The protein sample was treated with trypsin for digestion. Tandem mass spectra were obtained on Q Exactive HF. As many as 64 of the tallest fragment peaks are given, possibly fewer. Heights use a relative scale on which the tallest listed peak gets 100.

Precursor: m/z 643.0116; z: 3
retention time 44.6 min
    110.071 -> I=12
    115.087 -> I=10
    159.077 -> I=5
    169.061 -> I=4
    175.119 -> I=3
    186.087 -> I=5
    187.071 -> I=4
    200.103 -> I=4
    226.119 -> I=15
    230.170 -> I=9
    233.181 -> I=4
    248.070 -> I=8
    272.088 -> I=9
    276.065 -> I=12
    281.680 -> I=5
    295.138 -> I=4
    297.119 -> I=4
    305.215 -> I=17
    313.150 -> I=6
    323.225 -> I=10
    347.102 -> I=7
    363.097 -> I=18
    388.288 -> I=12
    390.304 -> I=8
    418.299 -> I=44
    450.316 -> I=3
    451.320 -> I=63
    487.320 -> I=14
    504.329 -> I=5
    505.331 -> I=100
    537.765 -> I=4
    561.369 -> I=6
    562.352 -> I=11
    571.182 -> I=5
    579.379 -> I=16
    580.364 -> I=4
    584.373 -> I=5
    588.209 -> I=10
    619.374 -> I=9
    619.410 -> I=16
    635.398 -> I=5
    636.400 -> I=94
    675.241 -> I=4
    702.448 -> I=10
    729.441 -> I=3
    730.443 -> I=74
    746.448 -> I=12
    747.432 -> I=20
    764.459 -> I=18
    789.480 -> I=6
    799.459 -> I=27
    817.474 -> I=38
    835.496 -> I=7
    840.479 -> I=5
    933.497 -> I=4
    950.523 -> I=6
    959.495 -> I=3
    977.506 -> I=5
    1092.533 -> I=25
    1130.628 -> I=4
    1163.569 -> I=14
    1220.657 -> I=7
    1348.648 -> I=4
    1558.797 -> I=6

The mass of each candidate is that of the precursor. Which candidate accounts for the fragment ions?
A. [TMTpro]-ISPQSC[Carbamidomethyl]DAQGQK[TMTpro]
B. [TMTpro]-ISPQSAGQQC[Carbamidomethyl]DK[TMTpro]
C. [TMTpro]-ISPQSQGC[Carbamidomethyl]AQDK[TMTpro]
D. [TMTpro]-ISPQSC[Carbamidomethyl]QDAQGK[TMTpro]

Best fit: A
Ion matches (b and y): 14 for A, 5 for B, 5 for C and 8 for D.

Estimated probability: 0.99
Identified fragments: [(159.077, "internal DA-CO"), (186.087, "internal QG"), (187.071, "internal DA"), (200.103, "internal AQ"), (226.119, "internal PQ"), (248.070, "internal SC[Carbamidomethyl]"), (276.065, "internal C[Carbamidomethyl]D"), (281.680, "y2-NH3^2+"), (295.138, "internal SPQ-H2O"), (305.215, "intact tag"), (313.150, "internal SPQ"), (347.102, "internal C[Carbamidomethyl]DA"), (363.097, "internal SC[Carbamidomethyl]D"), (390.304, "a1"), (418.299, "b1"), (451.320, "y1"), (487.320, "b2-H2O"), (505.331, "b2"), (561.369, "y2-H2O"), (562.352, "y2-NH3"), (579.379, "y2"), (584.373, "b3-H2O"), (588.209, "internal PQSC[Carbamidomethyl]D"), (619.374, "y3-NH3"), (636.400, "y3"), (702.448, "a4"), (730.443, "b4"), (746.448, "y4-H2O"), (747.432, "y4-NH3"), (764.459, "y4"), (789.480, "a5"), (799.459, "b5-H2O"), (817.474, "b5"), (835.496, "y5"), (933.497, "y6-NH3"), (950.523, "y6"), (959.495, "b6-H2O"), (977.506, "b6"), (1092.533, "b7"), (1163.569, "b8"), (1348.648, "b10")]